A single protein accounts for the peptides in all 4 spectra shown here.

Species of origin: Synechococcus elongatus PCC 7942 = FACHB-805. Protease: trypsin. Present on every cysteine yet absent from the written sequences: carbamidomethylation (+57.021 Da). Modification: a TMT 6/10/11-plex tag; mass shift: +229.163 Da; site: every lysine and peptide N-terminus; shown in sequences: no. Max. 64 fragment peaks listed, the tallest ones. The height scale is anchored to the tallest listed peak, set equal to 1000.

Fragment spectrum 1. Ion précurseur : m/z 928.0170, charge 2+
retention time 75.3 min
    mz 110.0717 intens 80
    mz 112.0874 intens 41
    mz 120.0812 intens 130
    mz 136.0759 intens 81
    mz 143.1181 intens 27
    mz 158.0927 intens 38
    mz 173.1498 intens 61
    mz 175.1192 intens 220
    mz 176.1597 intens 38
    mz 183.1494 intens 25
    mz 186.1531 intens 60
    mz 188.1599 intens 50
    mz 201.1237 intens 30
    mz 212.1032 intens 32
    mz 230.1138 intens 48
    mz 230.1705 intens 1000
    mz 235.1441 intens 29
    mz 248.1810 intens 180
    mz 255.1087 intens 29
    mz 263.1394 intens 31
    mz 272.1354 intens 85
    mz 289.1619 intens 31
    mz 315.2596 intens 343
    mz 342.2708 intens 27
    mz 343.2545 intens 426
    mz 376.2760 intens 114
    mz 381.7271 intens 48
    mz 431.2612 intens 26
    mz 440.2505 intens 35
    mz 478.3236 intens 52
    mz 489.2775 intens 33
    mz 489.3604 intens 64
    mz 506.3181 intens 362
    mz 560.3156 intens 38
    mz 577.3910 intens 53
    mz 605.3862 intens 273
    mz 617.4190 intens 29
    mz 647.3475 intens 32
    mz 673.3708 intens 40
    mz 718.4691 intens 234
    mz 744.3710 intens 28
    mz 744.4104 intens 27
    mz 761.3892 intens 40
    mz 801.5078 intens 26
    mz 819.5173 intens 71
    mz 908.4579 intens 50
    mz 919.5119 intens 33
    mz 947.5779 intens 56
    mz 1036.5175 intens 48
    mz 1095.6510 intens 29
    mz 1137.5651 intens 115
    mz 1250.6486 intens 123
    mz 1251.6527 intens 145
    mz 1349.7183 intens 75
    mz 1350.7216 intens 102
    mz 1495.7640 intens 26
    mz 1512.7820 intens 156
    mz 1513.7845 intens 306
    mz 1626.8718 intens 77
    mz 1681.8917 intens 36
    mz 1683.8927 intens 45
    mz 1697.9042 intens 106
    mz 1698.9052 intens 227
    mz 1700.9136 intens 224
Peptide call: IYVLTQFNSASLNR
Chance of being right: 99%
Competing matches: none close
Identified fragments:
* 112.0874 = immonium R-NH3
* 120.0812 = immonium F
* 136.0759 = immonium Y
* 158.0927 = y1-NH3
* 175.1192 = y1
* 201.1237 = SL internal
* 212.1032 = TQ-H2O internal
* 230.1138 = TQ internal
* 230.1705 = cleaved tag
* 235.1441 = YV-CO internal
* 263.1394 = YV internal
* 272.1354 = y2-NH3
* 289.1619 = y2
* 315.2596 = a1
* 343.2545 = b1
* 478.3236 = a2
* 489.2775 = y4
* 506.3181 = b2
* 560.3156 = y5
* 577.3910 = a3
* 605.3862 = b3
* 647.3475 = y6
* 718.4691 = b4
* 744.3710 = y7-NH3
* 761.3892 = y7
* 801.5078 = b5-H2O
* 819.5173 = b5
* 908.4579 = y8
* 919.5119 = precursor-NH3++
* 947.5779 = b6
* 1036.5175 = y9
* 1137.5651 = y10
* 1250.6486 = y11
* 1251.6527 = y11 isotope
* 1349.7183 = y12
* 1350.7216 = y12 isotope
* 1495.7640 = y13-NH3
* 1512.7820 = y13

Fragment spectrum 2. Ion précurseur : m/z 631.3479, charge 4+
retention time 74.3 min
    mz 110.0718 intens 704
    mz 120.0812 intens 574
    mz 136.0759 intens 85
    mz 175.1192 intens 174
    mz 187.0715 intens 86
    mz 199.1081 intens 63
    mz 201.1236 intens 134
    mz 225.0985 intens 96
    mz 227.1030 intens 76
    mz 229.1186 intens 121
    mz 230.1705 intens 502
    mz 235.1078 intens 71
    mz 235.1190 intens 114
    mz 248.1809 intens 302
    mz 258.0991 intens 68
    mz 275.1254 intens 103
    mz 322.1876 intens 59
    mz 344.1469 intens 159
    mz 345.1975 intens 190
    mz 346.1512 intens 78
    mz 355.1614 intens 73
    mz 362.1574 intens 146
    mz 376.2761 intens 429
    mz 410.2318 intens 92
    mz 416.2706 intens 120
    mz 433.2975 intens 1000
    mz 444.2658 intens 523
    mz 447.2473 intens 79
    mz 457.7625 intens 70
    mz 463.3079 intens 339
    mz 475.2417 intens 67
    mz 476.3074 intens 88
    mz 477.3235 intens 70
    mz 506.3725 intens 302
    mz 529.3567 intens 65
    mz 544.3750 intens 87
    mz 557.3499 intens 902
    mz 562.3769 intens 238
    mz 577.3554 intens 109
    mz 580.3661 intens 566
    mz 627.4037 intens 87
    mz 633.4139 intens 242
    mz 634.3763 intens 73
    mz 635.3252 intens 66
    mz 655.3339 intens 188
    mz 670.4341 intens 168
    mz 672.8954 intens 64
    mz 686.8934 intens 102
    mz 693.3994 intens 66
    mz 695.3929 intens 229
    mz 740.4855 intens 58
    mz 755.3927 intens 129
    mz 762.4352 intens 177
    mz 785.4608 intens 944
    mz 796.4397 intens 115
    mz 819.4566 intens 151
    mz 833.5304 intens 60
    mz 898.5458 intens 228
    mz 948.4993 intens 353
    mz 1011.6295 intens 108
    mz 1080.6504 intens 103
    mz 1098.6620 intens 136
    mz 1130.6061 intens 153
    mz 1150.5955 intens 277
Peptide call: DVLIDLLSHHPEQTDFGK
Chance of being right: 99%
Competing matches: none close
Identified fragments:
* 110.0718 = immonium H
* 120.0812 = immonium F
* 199.1081 = PE-CO internal
* 201.1236 = LS internal
* 225.0985 = SH internal
* 227.1030 = PE internal
* 229.1186 = ID internal
* 230.1705 = cleaved tag
* 235.1190 = HP internal
* 275.1254 = HH internal
* 344.1469 = SHH-H2O internal
* 345.1975 = b1
* 355.1614 = PEQ internal
* 362.1574 = SHH internal
* 376.2761 = y1
* 416.2706 = a2
* 433.2975 = y2
* 444.2658 = b2
* 475.2417 = LSHH internal
* 529.3567 = a3
* 557.3499 = b3
* 580.3661 = y3
* 635.3252 = y9-H2O++
* 670.4341 = b4
* 686.8934 = b10++
* 695.3929 = y4
* 785.4608 = b5
* 796.4397 = y5
* 898.5458 = b6
* 1011.6295 = b7
* 1080.6504 = b8-H2O
* 1098.6620 = b8
* 1150.5955 = y8
Probable second peptide in the scan: FVTGQGEISLAVSK (3+, m/z 632.04): y2 463.3079, b2 476.3074, y3 562.3769, b3 577.3554, y4 633.4139, b4 634.3763, b5 762.4352, b6 819.4566, y6 833.5304, b7 948.4993

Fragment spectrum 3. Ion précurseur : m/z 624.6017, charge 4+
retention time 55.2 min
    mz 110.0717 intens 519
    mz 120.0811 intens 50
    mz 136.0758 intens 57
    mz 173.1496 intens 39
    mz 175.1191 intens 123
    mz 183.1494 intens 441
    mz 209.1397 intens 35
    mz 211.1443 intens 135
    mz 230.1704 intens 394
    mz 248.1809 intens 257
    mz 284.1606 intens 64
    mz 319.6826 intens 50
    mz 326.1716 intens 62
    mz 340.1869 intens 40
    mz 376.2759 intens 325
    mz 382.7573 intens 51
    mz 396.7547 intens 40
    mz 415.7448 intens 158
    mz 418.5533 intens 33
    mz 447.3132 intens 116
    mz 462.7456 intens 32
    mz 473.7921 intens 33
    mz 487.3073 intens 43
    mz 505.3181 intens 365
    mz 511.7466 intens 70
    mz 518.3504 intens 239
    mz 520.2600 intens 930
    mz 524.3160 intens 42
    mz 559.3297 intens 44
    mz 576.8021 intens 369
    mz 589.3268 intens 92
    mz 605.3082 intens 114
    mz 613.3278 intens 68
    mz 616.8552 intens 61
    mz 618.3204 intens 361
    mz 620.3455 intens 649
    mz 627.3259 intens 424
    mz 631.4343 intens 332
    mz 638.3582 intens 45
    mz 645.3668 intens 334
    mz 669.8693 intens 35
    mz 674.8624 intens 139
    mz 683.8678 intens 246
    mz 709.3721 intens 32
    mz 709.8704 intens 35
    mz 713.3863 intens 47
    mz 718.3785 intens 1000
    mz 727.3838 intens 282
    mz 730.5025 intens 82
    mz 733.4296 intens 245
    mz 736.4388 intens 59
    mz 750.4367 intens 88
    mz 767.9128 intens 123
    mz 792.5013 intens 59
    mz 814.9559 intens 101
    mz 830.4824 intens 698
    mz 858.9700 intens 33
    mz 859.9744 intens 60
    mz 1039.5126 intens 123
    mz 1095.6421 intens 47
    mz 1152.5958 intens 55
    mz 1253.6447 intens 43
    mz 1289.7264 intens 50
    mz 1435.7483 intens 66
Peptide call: HRDTNADITLSVLPIDEK
Chance of being right: 99%
Competing matches: none close
Identified fragments:
* 110.0717 = immonium H
* 183.1494 = LP-CO internal
* 211.1443 = LP internal
* 230.1704 = cleaved tag
* 319.6826 = b3++
* 326.1716 = PID internal
* 376.2759 = y1
* 415.7448 = y5++
* 418.5533 = b9+++
* 462.7456 = b6++
* 487.3073 = y2-H2O
* 505.3181 = y2
* 511.7466 = b7-NH3++
* 520.2600 = b7++
* 576.8021 = b8++
* 618.3204 = b9-H2O++
* 620.3455 = y3
* 627.3259 = b9++
* 638.3582 = b3
* 674.8624 = b10-H2O++
* 683.8678 = b10++
* 718.3785 = b11-H2O++
* 727.3838 = b11++
* 733.4296 = y4
* 767.9128 = b12-H2O++
* 830.4824 = y5
* 1039.5126 = b7
* 1152.5958 = b8
* 1253.6447 = b9
* 1435.7483 = b11-H2O

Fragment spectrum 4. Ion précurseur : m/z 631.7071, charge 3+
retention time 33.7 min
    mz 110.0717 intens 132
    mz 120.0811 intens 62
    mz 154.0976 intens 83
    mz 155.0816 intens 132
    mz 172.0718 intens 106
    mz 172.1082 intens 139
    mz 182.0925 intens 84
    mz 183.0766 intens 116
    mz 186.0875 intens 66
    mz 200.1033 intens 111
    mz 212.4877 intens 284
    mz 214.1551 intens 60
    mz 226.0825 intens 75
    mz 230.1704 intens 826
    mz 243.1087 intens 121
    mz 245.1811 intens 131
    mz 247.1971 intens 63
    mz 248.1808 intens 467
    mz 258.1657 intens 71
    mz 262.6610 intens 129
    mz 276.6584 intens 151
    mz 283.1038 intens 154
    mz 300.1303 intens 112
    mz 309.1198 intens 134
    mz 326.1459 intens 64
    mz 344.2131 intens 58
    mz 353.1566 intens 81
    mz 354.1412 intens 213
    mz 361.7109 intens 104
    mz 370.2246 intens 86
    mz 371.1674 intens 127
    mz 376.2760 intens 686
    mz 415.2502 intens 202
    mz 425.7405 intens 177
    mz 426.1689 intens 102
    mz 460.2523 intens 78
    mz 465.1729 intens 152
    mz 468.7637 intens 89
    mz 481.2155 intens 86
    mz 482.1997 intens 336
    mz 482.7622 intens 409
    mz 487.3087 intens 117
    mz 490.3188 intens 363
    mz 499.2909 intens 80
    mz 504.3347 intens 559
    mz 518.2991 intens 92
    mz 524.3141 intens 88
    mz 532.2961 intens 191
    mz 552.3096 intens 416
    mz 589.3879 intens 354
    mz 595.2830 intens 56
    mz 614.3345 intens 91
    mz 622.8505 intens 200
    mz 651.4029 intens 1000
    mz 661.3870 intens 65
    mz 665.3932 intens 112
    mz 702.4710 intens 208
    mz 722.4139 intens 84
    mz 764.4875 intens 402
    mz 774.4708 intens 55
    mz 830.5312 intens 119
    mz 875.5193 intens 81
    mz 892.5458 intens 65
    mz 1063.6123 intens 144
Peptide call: NAHIGQNVQIVNK
Chance of being right: 99%
Competing matches: none close
Identified fragments:
* 110.0717 = immonium H
* 230.1704 = cleaved tag
* 276.6584 = b3++
* 300.1303 = GQN internal
* 344.2131 = b1
* 361.7109 = b5++
* 376.2760 = y1
* 415.2502 = b2
* 425.7405 = b6++
* 482.7622 = b7++
* 490.3188 = y2
* 524.3141 = a3
* 532.2961 = b8++
* 552.3096 = b3
* 589.3879 = y3
* 665.3932 = b4
* 702.4710 = y4
* 722.4139 = b5
* 830.5312 = y5

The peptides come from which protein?
Glucose-1-phosphate adenylyltransferase (glgC, Q31QN4).

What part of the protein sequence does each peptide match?
IYVLTQFNSASLNR (53-66), HRDTNADITLSVLPIDEK (140-157), DVLIDLLSHHPEQTDFGK (219-236), NAHIGQNVQIVNK (384-396).

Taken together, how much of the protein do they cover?
15% (63 of 430 residues).